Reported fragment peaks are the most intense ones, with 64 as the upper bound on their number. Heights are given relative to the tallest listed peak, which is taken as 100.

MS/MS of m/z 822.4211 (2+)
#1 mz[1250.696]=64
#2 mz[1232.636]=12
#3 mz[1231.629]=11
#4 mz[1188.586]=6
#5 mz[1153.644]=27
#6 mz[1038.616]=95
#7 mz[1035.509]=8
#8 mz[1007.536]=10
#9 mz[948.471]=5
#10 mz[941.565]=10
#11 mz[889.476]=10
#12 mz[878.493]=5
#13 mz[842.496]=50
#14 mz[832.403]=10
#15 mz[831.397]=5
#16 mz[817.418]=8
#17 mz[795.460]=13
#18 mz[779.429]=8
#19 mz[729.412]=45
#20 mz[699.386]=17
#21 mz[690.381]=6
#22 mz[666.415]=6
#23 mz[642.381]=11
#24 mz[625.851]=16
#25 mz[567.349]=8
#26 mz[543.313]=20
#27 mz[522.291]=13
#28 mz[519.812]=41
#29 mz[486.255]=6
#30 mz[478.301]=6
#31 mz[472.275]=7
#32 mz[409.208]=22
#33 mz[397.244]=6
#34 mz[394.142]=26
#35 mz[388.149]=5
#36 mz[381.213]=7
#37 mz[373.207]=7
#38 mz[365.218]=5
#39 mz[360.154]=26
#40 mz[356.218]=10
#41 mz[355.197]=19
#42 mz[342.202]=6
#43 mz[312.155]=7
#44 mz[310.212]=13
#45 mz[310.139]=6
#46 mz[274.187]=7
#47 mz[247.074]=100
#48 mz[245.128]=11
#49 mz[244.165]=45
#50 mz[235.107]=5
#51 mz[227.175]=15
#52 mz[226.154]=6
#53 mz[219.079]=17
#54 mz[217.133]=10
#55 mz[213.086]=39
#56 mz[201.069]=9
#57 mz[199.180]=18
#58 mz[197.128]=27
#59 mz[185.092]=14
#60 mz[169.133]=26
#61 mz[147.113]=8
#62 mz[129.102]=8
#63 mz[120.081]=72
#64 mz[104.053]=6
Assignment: MDFPDPVISVAVEPK
Chance of being right: 0.99
Chemical formula: C75H118N16O23S | Calculated monoisotopic mass: 1642.8276 Da | Neutral mass: 1642.828 Da | Order taken from the database: M1-D2
Fragment annotation:
#1 mz[1250.696]=64 y12+
#2 mz[1232.636]=12 unknown
#3 mz[1231.629]=11 unknown
#4 mz[1188.586]=6 unknown
#5 mz[1153.644]=27 y11+
#6 mz[1038.616]=95 y10+
#7 mz[1035.509]=8 unknown
#8 mz[1007.536]=10 unknown
#9 mz[948.471]=5 unknown
#10 mz[941.565]=10 y9+
#11 mz[889.476]=10 unknown
#12 mz[878.493]=5 unknown
#13 mz[842.496]=50 y8+
#14 mz[832.403]=10 unknown
#15 mz[831.397]=5 unknown
#16 mz[817.418]=8 unknown
#17 mz[795.460]=13 unknown
#18 mz[779.429]=8 unknown
#19 mz[729.412]=45 y7+
#20 mz[699.386]=17 y13++
#21 mz[690.381]=6 y13-H2O++
#22 mz[666.415]=6 unknown
#23 mz[642.381]=11 y6+
#24 mz[625.851]=16 y12++
#25 mz[567.349]=8 internal PVISVA
#26 mz[543.313]=20 y5+
#27 mz[522.291]=13 internal PDPVI
#28 mz[519.812]=41 y10++
#29 mz[486.255]=6 unknown
#30 mz[478.301]=6 unknown
#31 mz[472.275]=7 y4+
#32 mz[409.208]=22 internal PDPV
#33 mz[397.244]=6 internal PVIS
#34 mz[394.142]=26 b3+
#35 mz[388.149]=5 unknown
#36 mz[381.213]=7 unknown
#37 mz[373.207]=7 y3+
#38 mz[365.218]=5 unknown
#39 mz[360.154]=26 internal DFP
#40 mz[356.218]=10 unknown
#41 mz[355.197]=19 y3-H2O+
#42 mz[342.202]=6 unknown
#43 mz[312.155]=7 internal DPV
#44 mz[310.212]=13 internal PVI
#45 mz[310.139]=6 internal PDP
#46 mz[274.187]=7 unknown
#47 mz[247.074]=100 b2+
#48 mz[245.128]=11 internal FP
#49 mz[244.165]=45 y2+
#50 mz[235.107]=5 unknown
#51 mz[227.175]=15 unknown
#52 mz[226.154]=6 y2-H2O+
#53 mz[219.079]=17 a2+
#54 mz[217.133]=10 internal FP-CO
#55 mz[213.086]=39 internal PD
#56 mz[201.069]=9 unknown
#57 mz[199.180]=18 unknown
#58 mz[197.128]=27 internal PV
#59 mz[185.092]=14 internal PD-CO
#60 mz[169.133]=26 internal PV-CO
#61 mz[147.113]=8 y1+
#62 mz[129.102]=8 y1-H2O+
#63 mz[120.081]=72 Imm-F
#64 mz[104.053]=6 Imm-M

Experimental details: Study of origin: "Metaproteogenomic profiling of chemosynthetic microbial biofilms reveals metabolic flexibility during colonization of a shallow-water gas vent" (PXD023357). Sample conditions: organism: microbial mat metagenome (Epsilon- and Gammaproteobacteria); material: filamentous microbial biofilm; setting: shallow-water marine gas vent, about 3 m depth; extract: total protein, Laemmli buffer and urea, in-gel trypsin digest; method: label-free nanoLC-MS/MS, C18, Q Exactive HF, data-dependent acquisition. The digest was prepared with trypsin.